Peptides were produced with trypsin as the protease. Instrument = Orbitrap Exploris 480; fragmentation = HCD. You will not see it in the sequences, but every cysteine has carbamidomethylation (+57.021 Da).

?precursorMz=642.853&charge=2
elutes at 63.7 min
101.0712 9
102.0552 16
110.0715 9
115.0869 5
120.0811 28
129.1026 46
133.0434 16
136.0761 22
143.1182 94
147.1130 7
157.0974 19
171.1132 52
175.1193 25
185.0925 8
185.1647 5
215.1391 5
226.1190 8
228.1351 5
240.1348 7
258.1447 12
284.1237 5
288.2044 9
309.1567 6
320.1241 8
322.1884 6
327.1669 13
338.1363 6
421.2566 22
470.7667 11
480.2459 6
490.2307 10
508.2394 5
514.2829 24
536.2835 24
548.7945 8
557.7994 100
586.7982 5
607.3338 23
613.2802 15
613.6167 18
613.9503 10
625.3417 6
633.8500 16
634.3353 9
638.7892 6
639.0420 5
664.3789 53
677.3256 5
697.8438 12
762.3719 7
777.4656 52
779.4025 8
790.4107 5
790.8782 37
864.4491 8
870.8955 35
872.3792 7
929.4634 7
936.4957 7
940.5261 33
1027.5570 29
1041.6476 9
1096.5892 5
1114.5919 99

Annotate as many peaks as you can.
120.0811	immonium F
136.0761	immonium Y
143.1182	a2+
171.1132	b2+
175.1193	y1+
240.1348	b3-H2O+
258.1447	b3+
320.1241	SSY-H2O internal
322.1884	y2+
327.1669	b4-H2O+
338.1363	SSY internal
421.2566	y3+
470.7667	y7++
480.2459	a5+
490.2307	b5-H2O+
508.2394	b5+
514.2829	y8++
536.2835	y4+
548.7945	y9-H2O++
557.7994	y9++
607.3338	y10++
633.8500	precursor-H2O++
634.3353	precursor-NH3++
664.3789	y5+
777.4656	y6+
864.4491	b8+
940.5261	y7+
1027.5570	y8+
1096.5892	y9-H2O+
1114.5919	y9+

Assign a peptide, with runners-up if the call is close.
AVSSYIKDVFR
Probability: 99%

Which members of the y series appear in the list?
y1, y2, y3, y4, y5, y6, y7, y8, y9 and y10.

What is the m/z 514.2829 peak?
You are looking at y8++ at m/z 514.2829, which corresponds to the last 8 residues (SYIKDVFR), charge 2+.

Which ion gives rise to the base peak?
m/z 557.7994 is due to y9++, that is, the last 9 residues (SSYIKDVFR), charge 2+.

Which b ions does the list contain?
b2, b3, b5 and b8.